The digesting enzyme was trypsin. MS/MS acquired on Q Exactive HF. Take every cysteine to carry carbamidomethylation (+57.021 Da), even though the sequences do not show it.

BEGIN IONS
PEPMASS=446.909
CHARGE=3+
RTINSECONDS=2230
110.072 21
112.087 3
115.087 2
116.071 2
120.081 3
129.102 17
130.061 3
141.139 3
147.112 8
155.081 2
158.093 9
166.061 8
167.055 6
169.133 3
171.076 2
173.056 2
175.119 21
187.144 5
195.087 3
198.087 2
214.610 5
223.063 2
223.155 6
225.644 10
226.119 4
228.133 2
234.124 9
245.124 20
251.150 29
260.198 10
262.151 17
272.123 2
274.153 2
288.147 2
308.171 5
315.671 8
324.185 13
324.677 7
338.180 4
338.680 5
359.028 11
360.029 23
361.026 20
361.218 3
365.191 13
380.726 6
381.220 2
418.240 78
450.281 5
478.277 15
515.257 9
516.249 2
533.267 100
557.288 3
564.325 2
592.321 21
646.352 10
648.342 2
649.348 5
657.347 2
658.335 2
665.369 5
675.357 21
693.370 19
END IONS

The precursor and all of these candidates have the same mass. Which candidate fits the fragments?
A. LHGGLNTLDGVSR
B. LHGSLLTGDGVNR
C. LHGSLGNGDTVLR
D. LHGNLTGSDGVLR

Option: A; peptide: LHGGLNTLDGVSR. The number of matched b and y ions is 12 for A, 3 for B, 3 for C and 5 for D.

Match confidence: 99%
Labelled peaks: 110.072: Imm-H, 112.087: Imm-R-NH3, 158.093: y1-NH3, 173.056: int(DG), 175.119: y1, 195.087: int(HG), 223.155: a2, 228.133: int(LN), 245.124: y2-NH3, 251.150: b2, 262.151: y2, 272.123: int(DGV), 288.147: b6-NH3++, 308.171: b3, 338.180: b7-H2O++, 361.218: y3, 365.191: b4, 418.240: y4, 450.281: a5, 478.277: b5, 515.257: y5-H2O, 533.267: y5, 564.325: a6, 592.321: b6, 646.352: y6, 665.369: a7, 675.357: b7-H2O, 693.370: b7